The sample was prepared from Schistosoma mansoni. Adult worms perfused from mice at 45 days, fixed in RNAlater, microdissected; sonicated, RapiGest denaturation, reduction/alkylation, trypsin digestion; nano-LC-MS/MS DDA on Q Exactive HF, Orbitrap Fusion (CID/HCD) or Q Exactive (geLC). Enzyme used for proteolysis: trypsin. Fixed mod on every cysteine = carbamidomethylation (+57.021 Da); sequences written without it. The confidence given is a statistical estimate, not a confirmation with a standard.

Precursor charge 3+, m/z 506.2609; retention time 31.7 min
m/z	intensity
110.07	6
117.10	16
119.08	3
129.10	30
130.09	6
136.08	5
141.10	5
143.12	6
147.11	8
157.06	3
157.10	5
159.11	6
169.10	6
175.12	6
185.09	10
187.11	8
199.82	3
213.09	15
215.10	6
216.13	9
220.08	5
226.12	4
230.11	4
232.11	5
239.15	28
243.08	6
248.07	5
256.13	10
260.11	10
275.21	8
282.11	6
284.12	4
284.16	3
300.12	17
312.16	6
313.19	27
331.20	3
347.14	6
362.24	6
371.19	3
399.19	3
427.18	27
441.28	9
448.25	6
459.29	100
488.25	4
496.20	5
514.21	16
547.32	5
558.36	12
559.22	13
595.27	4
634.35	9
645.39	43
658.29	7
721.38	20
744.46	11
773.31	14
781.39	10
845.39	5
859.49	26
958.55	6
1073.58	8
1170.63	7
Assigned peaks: 459.29 = y4 | 645.39 = y6 | 129.10 = y1-H2O | 427.18 = internal PDVD | 313.19 = internal PSK | 859.49 = y8 | 300.12 = internal SPD | 213.09 = internal PD | 773.31 = b7 | 559.22 = b5 | 558.36 = y5 | 744.46 = y7 | 185.09 = internal SP | 260.11 = b2 | 441.28 = y4-H2O | 216.13 = internal SK | 147.11 = y1 | 1073.58 = y10 | 275.21 = y2 | 187.11 = internal VS | 658.29 = b6 | 1170.63 = y11 | 362.24 = y3 | 130.09 = y1-NH3 | 347.14 = b3 | 958.55 = y9 | 169.10 = internal VS-H2O | 282.11 = internal SPD-H2O | 215.10 = internal DV | 159.11 = internal VS-CO | 312.16 = internal PDV | 157.10 = internal SP-CO | 248.07 = internal CS | 220.08 = internal CS-CO | 232.11 = a2 | 399.19 = internal SPDV | 284.16 = internal SVP | 371.19 = internal SVPS
Possible sequences:
#1 VCSPDVDVSVPSKK - 0.99
Molecular formula: C64H109N17O23S
Error: +0.4 ppm
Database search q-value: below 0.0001
Protein's organism: Schistosoma mansoni
Neutral mass: 1515.761 Da